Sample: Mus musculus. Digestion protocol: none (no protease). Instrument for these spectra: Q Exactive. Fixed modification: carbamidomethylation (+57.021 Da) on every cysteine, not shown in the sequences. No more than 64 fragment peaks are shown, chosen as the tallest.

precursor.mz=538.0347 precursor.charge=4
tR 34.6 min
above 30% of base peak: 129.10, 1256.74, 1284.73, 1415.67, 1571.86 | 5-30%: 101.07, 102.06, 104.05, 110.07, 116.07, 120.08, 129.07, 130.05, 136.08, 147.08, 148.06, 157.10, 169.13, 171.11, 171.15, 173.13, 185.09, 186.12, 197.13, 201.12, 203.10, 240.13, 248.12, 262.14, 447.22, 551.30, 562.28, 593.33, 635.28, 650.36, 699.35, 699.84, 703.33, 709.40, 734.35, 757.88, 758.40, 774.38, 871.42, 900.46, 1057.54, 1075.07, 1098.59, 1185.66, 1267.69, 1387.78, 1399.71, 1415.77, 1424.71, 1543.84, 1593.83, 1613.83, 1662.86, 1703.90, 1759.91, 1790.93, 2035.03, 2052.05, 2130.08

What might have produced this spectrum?
PSIVGRPRHQGVMVGMGQKD
Conf.: very high

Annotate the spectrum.
imm(M) = 104.05 | imm(H) = 110.07 | a2 = 157.10 | b2 = 185.09 | y2 = 262.14 | y4 = 447.22 | b11^2 = 593.33 | y6 = 635.28 | y7 = 734.35 | b11 = 1185.66 | a12 = 1256.74 | b12-NH3 = 1267.69 | b12 = 1284.73 | a13 = 1387.78 | b13 = 1415.77 | b15 = 1571.86 | b17 = 1759.91 | y19-NH3 = 2035.03 | y19 = 2052.05

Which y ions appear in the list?
y2, y4, y6, y7 and y19.

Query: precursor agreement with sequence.
Using the theoretical m/z of 538.0334, one obtains an error of +2.4 ppm.

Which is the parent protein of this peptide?
Actin, cytoplasmic 2 (Actg1, P63260), residues 32 to 51; the same sequence is also encoded elsewhere (other genes: 6).